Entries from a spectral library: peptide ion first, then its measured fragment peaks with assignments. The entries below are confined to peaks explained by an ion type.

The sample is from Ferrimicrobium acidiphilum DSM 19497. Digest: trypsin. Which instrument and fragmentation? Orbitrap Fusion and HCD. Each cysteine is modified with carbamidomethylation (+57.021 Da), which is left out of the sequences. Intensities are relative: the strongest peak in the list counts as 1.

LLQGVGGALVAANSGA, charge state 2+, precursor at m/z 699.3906
145.061: 0.50 (internal SG)
147.077: 0.19 (y2)
174.088: 0.16 (internal NS-CO)
186.087: 0.24 (internal QG)
199.180: 0.39 (a2)
202.082: 0.44 (internal NS)
227.177: 0.30 (b2)
234.109: 0.45 (y3)
257.125: 0.21 (internal AAN)
285.155: 0.18 (internal QGV)
299.171: 0.20 (internal LQG)
330.140: 0.35 (y4-H2O)
331.122: 0.22 (y4-NH3)
344.159: 0.37 (internal AANS)
348.154: 0.45 (y4)
355.232: 0.28 (b3)
398.242: 0.35 (internal LQGV)
401.178: 0.26 (y5-H2O)
412.256: 0.30 (b4)
473.198: 0.28 (y6-NH3)
490.229: 0.46 (y6)
511.330: 0.40 (b5)
696.411: 0.75 (b8)
809.489: 1.00 (b9)
890.559: 0.23 (b10-H2O)
908.562: 0.55 (b10)
979.589: 0.41 (b11)
P(correct): 0.99

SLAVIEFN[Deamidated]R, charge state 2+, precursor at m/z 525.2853
173.129: 0.46 (a2)
201.124: 0.39 (b2)
272.162: 0.49 (b3)
566.264: 0.27 (y4)
679.345: 1.00 (y5)
778.408: 0.41 (y6)
849.453: 0.94 (y7)
P(correct): 0.90

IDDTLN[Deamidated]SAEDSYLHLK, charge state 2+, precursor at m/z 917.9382
187.143: 0.03 (internal TL-CO)
201.123: 0.03 (a2)
215.139: 0.04 (internal TL)
217.081: 0.03 (internal DT)
229.118: 0.07 (b2)
251.150: 0.03 (internal LH)
260.196: 0.04 (y2)
314.098: 0.06 (internal DDT-H2O)
332.109: 0.11 (internal DDT)
344.145: 0.09 (b3)
397.256: 0.12 (y3)
417.200: 0.06 (a4)
427.183: 0.22 (b4-H2O)
445.194: 0.24 (b4)
510.344: 0.05 (y4)
530.285: 0.06 (a5)
540.266: 0.04 (b5-H2O)
558.278: 0.05 (b5)
639.304: 0.04 (y11^2)
695.849: 0.06 (y12^2)
746.371: 0.02 (y13^2)
760.440: 0.09 (y6)
803.878: 0.03 (y14^2)
852.891: 0.04 (y15-NH3^2)
875.464: 0.08 (y7)
908.942: 0.03 (parent-H2O^2)
909.425: 0.06 (parent-NH3^2)
1004.508: 0.14 (y8)
1075.546: 0.28 (y9)
1144.560: 0.03 (y10-H2O)
1162.577: 0.26 (y10)
1259.584: 0.08 (y11-H2O)
1277.603: 1.00 (y11)
1390.686: 0.22 (y12)
1491.732: 0.04 (y13)
1575.670: 0.04 (b14)
P(correct): 0.99